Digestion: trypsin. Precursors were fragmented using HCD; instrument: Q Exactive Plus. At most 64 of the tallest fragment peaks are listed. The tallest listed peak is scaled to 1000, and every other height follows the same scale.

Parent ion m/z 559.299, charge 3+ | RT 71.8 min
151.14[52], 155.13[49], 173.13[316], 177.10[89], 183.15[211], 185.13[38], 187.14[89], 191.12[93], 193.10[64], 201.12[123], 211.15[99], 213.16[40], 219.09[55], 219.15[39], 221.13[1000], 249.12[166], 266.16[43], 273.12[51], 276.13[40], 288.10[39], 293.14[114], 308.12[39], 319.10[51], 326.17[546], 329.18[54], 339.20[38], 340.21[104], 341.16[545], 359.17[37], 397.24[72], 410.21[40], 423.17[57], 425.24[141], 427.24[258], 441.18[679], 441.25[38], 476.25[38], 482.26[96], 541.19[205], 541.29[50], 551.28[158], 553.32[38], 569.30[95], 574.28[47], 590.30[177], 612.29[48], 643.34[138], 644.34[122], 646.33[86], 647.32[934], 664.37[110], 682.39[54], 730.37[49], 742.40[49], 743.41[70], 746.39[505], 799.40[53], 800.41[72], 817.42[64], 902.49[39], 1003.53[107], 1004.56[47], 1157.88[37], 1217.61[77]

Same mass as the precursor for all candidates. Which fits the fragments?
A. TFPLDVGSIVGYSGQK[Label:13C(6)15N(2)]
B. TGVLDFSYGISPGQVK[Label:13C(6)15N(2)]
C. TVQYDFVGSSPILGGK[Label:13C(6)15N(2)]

A, i.e. TFPLDVGSIVGYSGQK[Label:13C(6)15N(2)].

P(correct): 99%
Peak annotations:
- y(1), 155.13
- internal-SI-CO, 173.13
- internal-PL-CO, 183.15
- internal-SI, 201.12
- internal-PL, 211.15
- internal-IV, 213.16
- a(2), 221.13
- b(2), 249.12
- y(2)-NH3, 266.16
- internal-SGQ, 273.12
- internal-GYS, 308.12
- internal-PLD, 326.17
- y(3), 340.21
- y(4)-NH3, 410.21
- internal-PLDV, 425.24
- y(4), 427.24
- b(4)-H2O, 441.25
- internal-PLDVG, 482.26
- internal-PLDVGS, 569.30
- b(5), 574.28
- y(5), 590.30
- y(6), 647.32
- b(7), 730.37
- y(7), 746.39
- b(8)-H2O, 799.40
- b(8), 817.42
- y(10), 1003.53
- y(12), 1217.61